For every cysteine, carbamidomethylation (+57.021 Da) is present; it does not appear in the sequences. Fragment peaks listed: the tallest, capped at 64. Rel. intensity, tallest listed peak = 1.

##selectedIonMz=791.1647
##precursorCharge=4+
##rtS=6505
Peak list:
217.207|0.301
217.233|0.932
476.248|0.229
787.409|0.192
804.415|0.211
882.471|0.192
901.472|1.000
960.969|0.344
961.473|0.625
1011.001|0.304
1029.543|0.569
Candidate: ESKVTELLELVGLTDRAENYPSQLSGGQK
Match confidence: low, 60%
Measured neutral mass: 3160.630 Da
Fragment assignments: y5 = 476.248; y8 = 804.415; y9 = 901.472; y18^2 = 960.969; b7 = 787.409; b9 = 1029.543; y18^2+i = 961.473

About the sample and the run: This sample is of Streptococcus mutans serotype C origin. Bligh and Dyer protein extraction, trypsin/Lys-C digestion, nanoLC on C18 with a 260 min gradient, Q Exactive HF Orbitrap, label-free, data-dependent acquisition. The sample: material: cytoplasmic membrane; medium: Terleckyj defined medium; genotype: sfp deletion. Proteins were subjected to digestion with trypsin. Instrument for these spectra: Q Exactive HF.